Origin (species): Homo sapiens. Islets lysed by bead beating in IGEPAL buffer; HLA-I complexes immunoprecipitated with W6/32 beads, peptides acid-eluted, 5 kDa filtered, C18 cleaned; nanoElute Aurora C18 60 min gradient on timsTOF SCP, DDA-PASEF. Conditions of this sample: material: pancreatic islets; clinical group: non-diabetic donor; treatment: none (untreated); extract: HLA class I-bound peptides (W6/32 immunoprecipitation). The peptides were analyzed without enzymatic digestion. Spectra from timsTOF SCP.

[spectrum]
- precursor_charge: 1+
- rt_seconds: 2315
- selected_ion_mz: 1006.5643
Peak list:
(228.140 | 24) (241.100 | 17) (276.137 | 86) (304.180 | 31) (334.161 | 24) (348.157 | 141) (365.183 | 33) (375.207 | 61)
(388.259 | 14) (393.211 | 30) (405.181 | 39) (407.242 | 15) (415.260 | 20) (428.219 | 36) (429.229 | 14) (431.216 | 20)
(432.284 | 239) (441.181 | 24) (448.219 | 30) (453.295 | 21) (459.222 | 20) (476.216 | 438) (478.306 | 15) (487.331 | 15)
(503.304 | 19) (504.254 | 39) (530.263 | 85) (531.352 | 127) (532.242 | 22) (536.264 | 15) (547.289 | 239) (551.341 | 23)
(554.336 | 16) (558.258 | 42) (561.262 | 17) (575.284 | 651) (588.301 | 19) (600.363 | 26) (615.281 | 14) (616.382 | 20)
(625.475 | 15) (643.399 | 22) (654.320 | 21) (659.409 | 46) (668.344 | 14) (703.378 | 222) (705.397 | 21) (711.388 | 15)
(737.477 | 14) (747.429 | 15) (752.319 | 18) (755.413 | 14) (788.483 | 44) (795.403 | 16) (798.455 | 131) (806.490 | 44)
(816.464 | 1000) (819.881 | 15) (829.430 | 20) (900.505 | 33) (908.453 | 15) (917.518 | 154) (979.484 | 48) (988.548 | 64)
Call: AEFQVKITA
Posterior probability: 99%
Not ruled out: n/a
Formula: C46H75N11O14
Theoretical neutral mass: 1005.5495 Da
Precursor mass error: +7.5 ppm
Cleavages seen: 7 of 8
Taxon: Homo sapiens
Interpreted peaks: 432.28: y4, 531.35: y5 +V, 659.41: y6 +Q, 806.49: y7 +F, 348.16: b3 +AEF, 476.22: b4 +Q, 575.28: b5 +V, 703.38: b6 +K, 816.46: b7 +I, 917.52: b8 +T, 415.26: y4-NH3, 558.26: b5-NH3, 798.46: b7-H2O, 448.22: a4, 547.29: a5, 988.55: parent-H2O, 276.14: FQ internal, 375.21: FQV internal, 405.18: EFQ internal, 503.30: FQVK internal, 504.25: EFQV internal